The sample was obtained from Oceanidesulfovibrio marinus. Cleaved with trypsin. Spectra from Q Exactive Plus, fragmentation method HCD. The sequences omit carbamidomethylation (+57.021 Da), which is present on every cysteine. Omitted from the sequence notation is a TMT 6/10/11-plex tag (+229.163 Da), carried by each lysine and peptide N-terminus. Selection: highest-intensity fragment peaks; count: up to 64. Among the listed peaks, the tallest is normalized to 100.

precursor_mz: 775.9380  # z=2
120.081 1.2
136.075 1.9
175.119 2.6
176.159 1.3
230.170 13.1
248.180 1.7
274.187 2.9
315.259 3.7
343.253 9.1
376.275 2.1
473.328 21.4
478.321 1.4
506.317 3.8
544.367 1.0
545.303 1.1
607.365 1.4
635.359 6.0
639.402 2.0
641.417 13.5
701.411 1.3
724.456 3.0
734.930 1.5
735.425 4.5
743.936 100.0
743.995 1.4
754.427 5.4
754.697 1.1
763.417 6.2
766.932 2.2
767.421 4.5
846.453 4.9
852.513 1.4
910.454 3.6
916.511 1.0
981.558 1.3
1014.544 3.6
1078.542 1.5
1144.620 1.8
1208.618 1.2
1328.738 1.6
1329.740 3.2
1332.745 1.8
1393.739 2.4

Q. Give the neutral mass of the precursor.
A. The calculation (m/z − 1.00728) × 2 returns 1549.861 Da.

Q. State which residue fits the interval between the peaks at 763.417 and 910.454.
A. Here the gap is 147.037, a match for methionine (M) with oxidation with its residue mass of 147.035.

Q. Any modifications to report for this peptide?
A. Yes. Mods: oxidation on M5.

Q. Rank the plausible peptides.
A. LYEQM(ox)PAPK
Confidence: 99%
Competing matches: -

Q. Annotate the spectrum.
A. 376.275 -> y1, 473.328 -> y2, 544.367 -> y3, 641.417 -> y4, 916.511 -> y6, 1208.618 -> y8, 343.253 -> b1, 506.317 -> b2, 635.359 -> b3, 763.417 -> b4, 910.454 -> b5, 1078.542 -> b7, 724.456 -> y5-CH4SO, 852.513 -> y6-CH4SO, 981.558 -> y7-CH4SO, 1144.620 -> y8-CH4SO, 846.453 -> b5-CH4SO, 1014.544 -> b7-CH4SO, 315.259 -> a1, 478.321 -> a2, 607.365 -> a3, 735.425 -> a4, 743.936 -> prec-CH4SO^2+, 766.932 -> prec-H2O^2+, 767.421 -> prec-NH3^2+, 136.075 -> Imm-Y, 230.170 -> cleaved tag

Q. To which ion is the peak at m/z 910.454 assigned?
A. mz=910.454; ion=b5; description=the first 5 residues (LYEQM), charge 1+

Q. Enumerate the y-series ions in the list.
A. y1, y2, y3, y4, y6 and y8.

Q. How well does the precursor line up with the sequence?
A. Taking 775.9363 as the calculated m/z, the error equals +2.2 ppm.

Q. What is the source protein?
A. NADH-quinone oxidoreductase subunit B (nuoB, A0A6P1ZN19), residues 95 to 103.